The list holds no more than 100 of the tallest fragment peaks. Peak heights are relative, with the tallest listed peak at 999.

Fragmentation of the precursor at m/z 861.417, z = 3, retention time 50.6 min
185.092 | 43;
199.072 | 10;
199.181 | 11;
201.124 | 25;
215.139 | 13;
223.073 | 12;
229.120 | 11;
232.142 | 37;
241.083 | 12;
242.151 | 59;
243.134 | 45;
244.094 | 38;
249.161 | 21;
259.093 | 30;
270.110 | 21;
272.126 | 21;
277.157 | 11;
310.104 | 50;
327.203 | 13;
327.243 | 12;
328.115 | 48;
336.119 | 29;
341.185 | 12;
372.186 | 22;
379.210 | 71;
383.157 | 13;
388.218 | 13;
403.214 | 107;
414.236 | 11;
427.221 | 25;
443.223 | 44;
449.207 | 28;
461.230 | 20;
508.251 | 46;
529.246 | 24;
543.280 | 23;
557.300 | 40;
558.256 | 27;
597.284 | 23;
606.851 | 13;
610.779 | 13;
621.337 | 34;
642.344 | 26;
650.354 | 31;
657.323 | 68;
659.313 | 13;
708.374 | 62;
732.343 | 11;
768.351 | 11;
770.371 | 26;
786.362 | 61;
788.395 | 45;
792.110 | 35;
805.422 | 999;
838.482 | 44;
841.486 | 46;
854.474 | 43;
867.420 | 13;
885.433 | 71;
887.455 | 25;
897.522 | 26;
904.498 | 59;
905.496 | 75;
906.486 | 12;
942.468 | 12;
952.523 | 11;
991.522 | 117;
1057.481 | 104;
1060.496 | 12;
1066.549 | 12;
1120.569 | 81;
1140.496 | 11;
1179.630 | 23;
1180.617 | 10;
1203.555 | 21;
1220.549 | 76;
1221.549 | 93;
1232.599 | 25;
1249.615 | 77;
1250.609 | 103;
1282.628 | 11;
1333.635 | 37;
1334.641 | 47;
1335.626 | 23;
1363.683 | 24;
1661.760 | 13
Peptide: EQKGDVEVGDYIEESVPSIEFGR (confidence 0.99)
Mods: none
Formula: C112H172N28O42
From protein: Transcription termination/antitermination protein NusA (nusA, A0A119TP25)
Position in protein: 85-107
Precursor neutral mass: 2581.229 Da
Assignments: 232.142 -> y2, 379.210 -> y3, 508.251 -> y4, 621.337 -> y5, 708.374 -> y6, 805.422 -> y7, 403.214 -> y7^2, 904.498 -> y8, 991.522 -> y9, 1120.569 -> y10, 1249.615 -> y11, 443.223 -> b4, 558.256 -> b5, 657.323 -> b6, 786.362 -> b7, 885.433 -> b8, 942.468 -> b9, 1057.481 -> b10, 529.246 -> b10^2, 1220.549 -> b11, 610.779 -> b11^2, 1333.635 -> b12, 788.395 -> y7-NH3, 887.455 -> y8-NH3, 1232.599 -> y11-NH3, 241.083 -> b2-NH3, 185.092 -> b3-NH3^2, 768.351 -> b7-H2O, 867.420 -> b8-H2O, 201.124 -> internal SI, 215.139 -> internal IE-CO, 229.120 -> internal VE, 243.134 -> internal IE, 249.161 -> internal YI-CO, 259.093 -> internal EE, 272.126 -> internal GDV, 277.157 -> internal YI, 336.119 -> internal GDY, 427.221 -> internal PSIE, 449.207 -> internal GDYI, 1221.549 -> b11 iso1, 1250.609 -> y11 iso1, 1334.641 -> b12 iso1

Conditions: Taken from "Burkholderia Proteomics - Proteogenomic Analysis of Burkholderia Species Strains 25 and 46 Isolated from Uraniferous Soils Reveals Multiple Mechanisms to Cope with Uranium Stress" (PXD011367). Organism: Burkholderia sp. H5.7(2011). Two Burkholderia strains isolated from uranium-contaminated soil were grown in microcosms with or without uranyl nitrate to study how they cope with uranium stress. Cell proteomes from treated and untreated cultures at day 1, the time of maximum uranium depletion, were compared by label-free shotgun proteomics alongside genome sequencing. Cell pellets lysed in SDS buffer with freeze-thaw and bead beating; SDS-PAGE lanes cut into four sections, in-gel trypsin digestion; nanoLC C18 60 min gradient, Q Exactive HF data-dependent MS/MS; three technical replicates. enzyme=trypsin.